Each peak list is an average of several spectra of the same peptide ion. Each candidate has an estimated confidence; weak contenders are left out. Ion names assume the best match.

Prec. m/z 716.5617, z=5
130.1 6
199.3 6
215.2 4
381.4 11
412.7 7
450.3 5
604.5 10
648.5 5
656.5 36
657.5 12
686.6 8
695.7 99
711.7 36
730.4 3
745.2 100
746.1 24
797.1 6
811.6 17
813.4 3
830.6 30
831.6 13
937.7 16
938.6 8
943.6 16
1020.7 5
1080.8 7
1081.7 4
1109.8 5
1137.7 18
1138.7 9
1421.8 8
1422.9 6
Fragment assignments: 604.5 is y5 | 830.6 is y7 | 943.6 is y8 | 1080.8 is y9 | 1421.8 is y12 | 711.7 is y12^2+ | 656.5 is b6 | 412.7 is b8^2+ | 937.7 is b9 | 1137.7 is b11 | 695.7 is b13^2+ | 745.2 is b14^2+ | 130.1 is y1-17 | 1020.7 is b10-18 | 686.6 is b13-18^2+ | 1109.8 is a11 | 657.5 is b6 M+1 | 831.6 is y7 M+1 | 938.6 is b9 M+1 | 1081.7 is y9 M+1 | 1138.7 is b11 M+1
Peptide: RPVSTDAPITVHDVMPTGPDAPDEHIILDENVK
Match probability: 0.90
Modifications: none | Formula: C155H248N42O53S | Bond coverage: 11 of 32 | Residues whose order the peaks leave open: R1-D6, A7-P8, T10-V11, H12-D13, M15-A21, P22-E24, D29-K33

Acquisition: The sample comes from Zea mays. MS/MS fragmentation: HCD. MS2 resolution: low (0.5 m/z tolerance).